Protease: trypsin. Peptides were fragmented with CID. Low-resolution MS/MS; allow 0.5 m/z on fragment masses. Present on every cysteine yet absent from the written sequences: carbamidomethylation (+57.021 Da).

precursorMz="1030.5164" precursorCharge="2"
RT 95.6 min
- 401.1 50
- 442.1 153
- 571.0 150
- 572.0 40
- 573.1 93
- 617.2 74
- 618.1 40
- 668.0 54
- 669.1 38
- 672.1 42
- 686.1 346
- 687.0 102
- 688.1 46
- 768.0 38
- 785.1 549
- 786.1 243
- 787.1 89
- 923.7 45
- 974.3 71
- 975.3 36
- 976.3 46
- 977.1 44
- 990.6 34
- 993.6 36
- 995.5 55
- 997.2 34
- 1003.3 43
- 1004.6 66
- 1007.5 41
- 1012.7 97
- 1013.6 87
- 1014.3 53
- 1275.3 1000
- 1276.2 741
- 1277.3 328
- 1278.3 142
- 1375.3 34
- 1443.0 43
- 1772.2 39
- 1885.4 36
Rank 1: [Acetyl]-ATNLEDVPTTDLMSELLR (0.99)
PTMs: acetylation on the N-terminus | Elemental formula: C87H146N22O33S | Precursor mass error: +1.9 ppm | Order taken from the database: T2-L4, P8-T10, D11-M13, S14-E15, L16-R18
Marked peaks:
- 401.1 50 "y_3"
- 442.1 153 "b_4"
- 571.0 150 "b_5"
- 572.0 40 "b_5 13C"
- 573.1 93 "?"
- 617.2 74 "y_5"
- 618.1 40 "y_5 13C"
- 668.0 54 "b_6-H2O"
- 669.1 38 "?"
- 672.1 42 "?"
- 686.1 346 "b_6"
- 687.0 102 "b_6 13C"
- 688.1 46 "?"
- 768.0 38 "b_7-NH3"
- 785.1 549 "b_7"
- 786.1 243 "b_7 13C"
- 787.1 89 "?"
- 923.7 45 "?"
- 974.3 71 "y_17++"
- 975.3 36 "?"
- 976.3 46 "y_8"
- 977.1 44 "?"
- 990.6 34 "?"
- 993.6 36 "?"
- 995.5 55 "?"
- 997.2 34 "?"
- 1003.3 43 "?"
- 1004.6 66 "?"
- 1007.5 41 "?"
- 1012.7 97 "?"
- 1013.6 87 "?"
- 1014.3 53 "?"
- 1275.3 1000 "y_11"
- 1276.2 741 "y_11 13C"
- 1277.3 328 "?"
- 1278.3 142 "?"
- 1375.3 34 "?"
- 1443.0 43 "?"
- 1772.2 39 "?"
- 1885.4 36 "?"